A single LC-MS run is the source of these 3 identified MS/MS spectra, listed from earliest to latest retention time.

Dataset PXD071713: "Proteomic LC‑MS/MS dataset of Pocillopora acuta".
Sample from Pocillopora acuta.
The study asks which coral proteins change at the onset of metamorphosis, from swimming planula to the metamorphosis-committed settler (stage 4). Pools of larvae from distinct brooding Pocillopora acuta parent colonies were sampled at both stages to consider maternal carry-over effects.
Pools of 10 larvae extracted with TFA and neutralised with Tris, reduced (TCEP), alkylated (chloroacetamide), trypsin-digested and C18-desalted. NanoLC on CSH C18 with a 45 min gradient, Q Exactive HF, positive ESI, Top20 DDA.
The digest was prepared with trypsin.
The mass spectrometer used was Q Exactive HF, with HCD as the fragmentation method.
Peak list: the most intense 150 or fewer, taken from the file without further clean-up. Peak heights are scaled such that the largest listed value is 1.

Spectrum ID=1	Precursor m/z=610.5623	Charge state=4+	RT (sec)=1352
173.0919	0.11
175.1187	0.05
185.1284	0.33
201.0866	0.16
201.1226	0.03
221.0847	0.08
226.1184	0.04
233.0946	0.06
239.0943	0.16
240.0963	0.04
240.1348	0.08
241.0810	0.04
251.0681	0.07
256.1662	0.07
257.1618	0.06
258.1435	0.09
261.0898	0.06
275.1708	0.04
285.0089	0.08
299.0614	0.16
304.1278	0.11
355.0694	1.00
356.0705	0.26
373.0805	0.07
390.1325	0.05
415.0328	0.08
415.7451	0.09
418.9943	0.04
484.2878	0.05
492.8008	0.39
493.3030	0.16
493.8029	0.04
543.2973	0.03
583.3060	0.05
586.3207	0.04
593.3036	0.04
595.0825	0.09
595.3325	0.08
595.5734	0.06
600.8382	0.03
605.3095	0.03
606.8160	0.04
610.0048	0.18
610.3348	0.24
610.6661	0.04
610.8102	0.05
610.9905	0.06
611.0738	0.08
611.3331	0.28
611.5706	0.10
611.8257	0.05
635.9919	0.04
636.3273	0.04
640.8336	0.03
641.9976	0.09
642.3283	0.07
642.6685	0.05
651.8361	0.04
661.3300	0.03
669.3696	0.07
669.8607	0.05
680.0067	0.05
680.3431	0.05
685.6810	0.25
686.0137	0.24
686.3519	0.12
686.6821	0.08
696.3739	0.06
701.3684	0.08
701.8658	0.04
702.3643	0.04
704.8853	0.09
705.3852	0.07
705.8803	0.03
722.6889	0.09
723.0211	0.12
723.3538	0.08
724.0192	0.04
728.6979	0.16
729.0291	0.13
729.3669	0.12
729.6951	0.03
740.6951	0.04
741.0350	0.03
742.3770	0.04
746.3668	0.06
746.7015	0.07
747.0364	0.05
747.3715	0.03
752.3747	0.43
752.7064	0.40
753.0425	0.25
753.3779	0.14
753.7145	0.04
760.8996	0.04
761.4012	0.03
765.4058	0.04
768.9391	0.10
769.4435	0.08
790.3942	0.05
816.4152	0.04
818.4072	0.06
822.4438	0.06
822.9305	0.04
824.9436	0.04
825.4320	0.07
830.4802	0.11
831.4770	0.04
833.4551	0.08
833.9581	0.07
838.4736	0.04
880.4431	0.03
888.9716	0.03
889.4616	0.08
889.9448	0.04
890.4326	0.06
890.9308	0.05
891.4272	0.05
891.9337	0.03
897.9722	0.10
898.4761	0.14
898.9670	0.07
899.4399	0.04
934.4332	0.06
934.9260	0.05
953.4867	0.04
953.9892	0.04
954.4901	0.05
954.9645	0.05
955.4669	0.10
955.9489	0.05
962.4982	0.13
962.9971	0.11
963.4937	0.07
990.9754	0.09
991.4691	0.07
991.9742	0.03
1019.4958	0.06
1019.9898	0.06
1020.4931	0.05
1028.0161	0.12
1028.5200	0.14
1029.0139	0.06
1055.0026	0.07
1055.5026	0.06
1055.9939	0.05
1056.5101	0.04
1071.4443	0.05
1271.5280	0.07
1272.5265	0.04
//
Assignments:
185.13  b2
256.17  b3
257.16  y2-H2O
258.14  y2-NH3
275.17  y2
390.13  internal-EME
484.29  y8-NH3++
492.80  y8++
493.30  y8++ isotope
493.80  y8++ 2nd isotope
600.84  y10++
642.00  y16+++
642.33  y16+++ isotope
642.67  y16+++ 2nd isotope
669.37  y11++
685.68  y17+++
686.01  y17+++ isotope
686.35  y17+++ 2nd isotope
686.68  y17+++ 3rd isotope
696.37  y12-NH3++
704.89  y12++
705.39  y12++ isotope
705.88  y12++ 2nd isotope
728.70  y18+++
729.03  y18+++ isotope
729.37  y18+++ 2nd isotope
729.70  y18+++ 3rd isotope
752.37  y19+++
752.71  y19+++ isotope
753.04  y19+++ 2nd isotope
753.38  y19+++ 3rd isotope
768.94  y13++
769.44  y13++ isotope
824.94  y14-NH3++
833.46  y14++
833.96  y14++ isotope
889.46  y15-NH3++
897.97  y15++
898.48  y15++ isotope
953.49  y16-H2O++
953.99  y16-H2O++ isotope
954.49  y16-H2O++ 2nd isotope
962.50  y16++
963.00  y16++ isotope
963.49  y16++ 2nd isotope
990.98  b17++
991.47  b17++ isotope
991.97  b17++ 2nd isotope
1019.50  y17-NH3++
1019.99  y17-NH3++ isotope
1020.49  y17-NH3++ 2nd isotope
1028.02  y17++
1028.52  y17++ isotope
1029.01  y17++ 2nd isotope
Rank 1: ALAEMEEEKAHTDQRLQALQK (near certain, 99%)
PTMs: none
Precursor mass error: -0.9 ppm
Protein match: Rootletin-like coiled-coil domain-containing protein (pdam_00009995, A0A3M6V0K0)

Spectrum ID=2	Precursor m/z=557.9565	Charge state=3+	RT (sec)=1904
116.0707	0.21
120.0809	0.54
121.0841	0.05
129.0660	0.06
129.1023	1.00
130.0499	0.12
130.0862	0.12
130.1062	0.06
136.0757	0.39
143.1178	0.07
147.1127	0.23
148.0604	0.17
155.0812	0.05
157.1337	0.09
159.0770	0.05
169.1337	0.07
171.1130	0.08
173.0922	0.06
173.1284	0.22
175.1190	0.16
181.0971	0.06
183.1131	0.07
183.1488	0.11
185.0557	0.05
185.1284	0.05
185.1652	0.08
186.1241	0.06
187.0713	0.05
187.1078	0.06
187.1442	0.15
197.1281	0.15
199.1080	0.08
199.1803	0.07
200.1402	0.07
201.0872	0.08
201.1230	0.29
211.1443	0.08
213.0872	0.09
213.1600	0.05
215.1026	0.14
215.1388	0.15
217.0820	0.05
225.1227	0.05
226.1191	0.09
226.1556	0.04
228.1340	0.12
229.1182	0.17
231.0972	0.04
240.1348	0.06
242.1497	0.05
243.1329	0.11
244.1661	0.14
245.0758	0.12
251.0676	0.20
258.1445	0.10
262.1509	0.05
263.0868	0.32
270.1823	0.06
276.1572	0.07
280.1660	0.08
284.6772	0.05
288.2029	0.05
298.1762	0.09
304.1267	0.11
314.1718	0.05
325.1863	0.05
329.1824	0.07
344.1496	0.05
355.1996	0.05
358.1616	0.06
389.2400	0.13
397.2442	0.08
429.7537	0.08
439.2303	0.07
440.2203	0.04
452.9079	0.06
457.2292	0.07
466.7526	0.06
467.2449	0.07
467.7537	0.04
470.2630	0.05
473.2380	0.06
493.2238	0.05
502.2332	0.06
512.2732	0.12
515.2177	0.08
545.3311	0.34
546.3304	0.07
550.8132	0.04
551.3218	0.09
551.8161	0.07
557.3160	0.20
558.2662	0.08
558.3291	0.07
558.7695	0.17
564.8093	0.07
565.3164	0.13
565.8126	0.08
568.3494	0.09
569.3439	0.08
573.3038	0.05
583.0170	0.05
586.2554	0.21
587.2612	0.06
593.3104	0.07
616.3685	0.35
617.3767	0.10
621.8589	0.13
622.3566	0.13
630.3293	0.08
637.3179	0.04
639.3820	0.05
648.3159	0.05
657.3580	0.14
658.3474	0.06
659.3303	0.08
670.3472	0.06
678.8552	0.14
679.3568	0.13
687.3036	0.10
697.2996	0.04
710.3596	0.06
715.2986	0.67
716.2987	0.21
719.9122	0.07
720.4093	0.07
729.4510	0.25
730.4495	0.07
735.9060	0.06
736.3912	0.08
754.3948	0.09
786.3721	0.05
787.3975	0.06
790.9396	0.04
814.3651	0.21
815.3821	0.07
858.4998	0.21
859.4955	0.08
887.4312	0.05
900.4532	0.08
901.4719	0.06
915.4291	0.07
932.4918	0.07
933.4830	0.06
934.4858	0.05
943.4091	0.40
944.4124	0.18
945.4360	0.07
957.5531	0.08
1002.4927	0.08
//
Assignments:
129.10  y1-H2O
130.09  y1-NH3
130.11  y1-H2O isotope
147.11  y1
228.13  internal-AGV
242.15  internal-LAG
258.14  y2-H2O
270.18  internal-GVL
276.16  y2
314.17  internal-ELA
358.16  internal-EVE
389.24  y3
429.75  y8++
515.22  b4
545.33  y5
546.33  y5 isotope
558.27  a5
586.26  b5
587.26  b5 isotope
616.37  y6
617.38  y6 isotope
687.30  a6
697.30  b6-H2O
715.30  b6
716.30  b6 isotope
729.45  y7
730.45  y7 isotope
786.37  a7
814.37  b7
858.50  y8
859.50  y8 isotope
943.41  b8
944.41  b8 isotope
957.55  y9
Rank 1: ERDNAEVELAGVLEK (near certain, 99%)
PTMs: none
Precursor mass error: +0.1 ppm

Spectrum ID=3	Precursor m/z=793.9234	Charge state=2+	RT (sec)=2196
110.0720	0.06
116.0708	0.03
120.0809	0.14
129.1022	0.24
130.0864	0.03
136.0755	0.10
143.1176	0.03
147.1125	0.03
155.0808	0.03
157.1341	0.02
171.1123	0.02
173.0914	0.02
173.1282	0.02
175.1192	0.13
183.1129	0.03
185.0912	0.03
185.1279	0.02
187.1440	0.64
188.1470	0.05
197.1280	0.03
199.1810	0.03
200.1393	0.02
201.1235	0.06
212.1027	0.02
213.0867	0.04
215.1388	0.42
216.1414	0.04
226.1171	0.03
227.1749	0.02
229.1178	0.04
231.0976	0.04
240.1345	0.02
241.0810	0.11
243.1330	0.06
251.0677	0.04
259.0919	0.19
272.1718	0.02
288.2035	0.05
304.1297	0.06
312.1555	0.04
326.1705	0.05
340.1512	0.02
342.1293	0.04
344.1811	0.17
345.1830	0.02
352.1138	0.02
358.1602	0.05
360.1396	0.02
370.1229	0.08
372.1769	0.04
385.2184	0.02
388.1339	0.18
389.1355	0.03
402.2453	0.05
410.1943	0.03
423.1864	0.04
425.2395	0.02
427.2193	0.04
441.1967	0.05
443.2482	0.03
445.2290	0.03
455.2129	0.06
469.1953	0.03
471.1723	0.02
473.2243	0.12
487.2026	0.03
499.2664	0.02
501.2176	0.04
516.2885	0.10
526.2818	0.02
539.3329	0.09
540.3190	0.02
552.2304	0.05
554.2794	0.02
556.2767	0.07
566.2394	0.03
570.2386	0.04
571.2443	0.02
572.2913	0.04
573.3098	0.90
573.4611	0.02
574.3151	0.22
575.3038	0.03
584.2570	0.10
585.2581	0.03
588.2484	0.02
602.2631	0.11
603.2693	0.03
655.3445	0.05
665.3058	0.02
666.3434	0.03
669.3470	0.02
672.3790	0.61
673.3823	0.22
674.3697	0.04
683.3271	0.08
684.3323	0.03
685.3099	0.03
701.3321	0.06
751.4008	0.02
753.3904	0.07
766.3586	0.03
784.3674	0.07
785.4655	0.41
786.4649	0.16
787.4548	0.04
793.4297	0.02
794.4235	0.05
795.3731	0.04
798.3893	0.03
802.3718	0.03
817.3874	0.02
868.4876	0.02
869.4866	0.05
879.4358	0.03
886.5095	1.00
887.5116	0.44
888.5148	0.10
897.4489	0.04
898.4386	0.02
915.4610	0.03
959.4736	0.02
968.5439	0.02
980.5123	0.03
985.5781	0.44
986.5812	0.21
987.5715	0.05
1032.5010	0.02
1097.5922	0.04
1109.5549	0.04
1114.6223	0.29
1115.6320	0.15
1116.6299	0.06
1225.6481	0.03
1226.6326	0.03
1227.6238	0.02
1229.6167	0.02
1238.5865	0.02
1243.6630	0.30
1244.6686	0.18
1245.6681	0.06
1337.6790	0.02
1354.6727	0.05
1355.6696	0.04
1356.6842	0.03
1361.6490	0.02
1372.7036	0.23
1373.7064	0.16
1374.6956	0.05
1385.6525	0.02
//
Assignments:
173.13  internal-VT-CO
175.12  y1
183.11  internal-VT-H2O
187.14  a2
188.15  a2 isotope
197.13  b2-H2O
201.12  internal-VT
215.14  b2
216.14  b2 isotope
229.12  internal-EV
231.10  internal-EE-CO
241.08  internal-EE-H2O
243.13  internal-LE
259.09  internal-EE
288.20  y2
326.17  b3-H2O
340.15  internal-EEV-H2O
344.18  b3
345.18  b3 isotope
358.16  internal-EEV
370.12  internal-EEE-H2O
372.18  internal-LEE
385.22  y3-NH3
388.13  internal-EEE
389.14  internal-EEE isotope
402.25  y3
443.25  internal-EVTL
445.23  a4
455.21  b4-H2O
473.22  b4
487.20  internal-EEEV
499.27  y4-NH3
501.22  internal-LEEE
516.29  y4
573.31  y5
574.32  y5 isotope
584.26  b5-H2O
585.26  b5-H2O isotope
602.26  b5
603.27  b5 isotope
672.38  y6
673.38  y6 isotope
683.33  b6-H2O
684.33  b6-H2O isotope
701.33  b6
784.37  b7-H2O
785.47  y7
786.46  y7 isotope
869.49  y8-NH3
886.51  y8
887.51  y8 isotope
888.51  y8 2nd isotope
897.45  b8-H2O
915.46  b8
968.54  y9-NH3
985.58  y9
986.58  y9 isotope
1097.59  y10-NH3
1114.62  y10
1115.63  y10 isotope
1116.63  y10 2nd isotope
1225.65  y11-H2O
1226.63  y11-NH3
1243.66  y11
1244.67  y11 isotope
1245.67  y11 2nd isotope
1372.70  y12
1373.71  y12 isotope
Rank 1: TLEEEVTLVGNNLR (near certain, 99%)
PTMs: none
Precursor mass error: +0.7 ppm
Protein match: Tropomyosin (pdam_00000811, A0A3M6TVE0)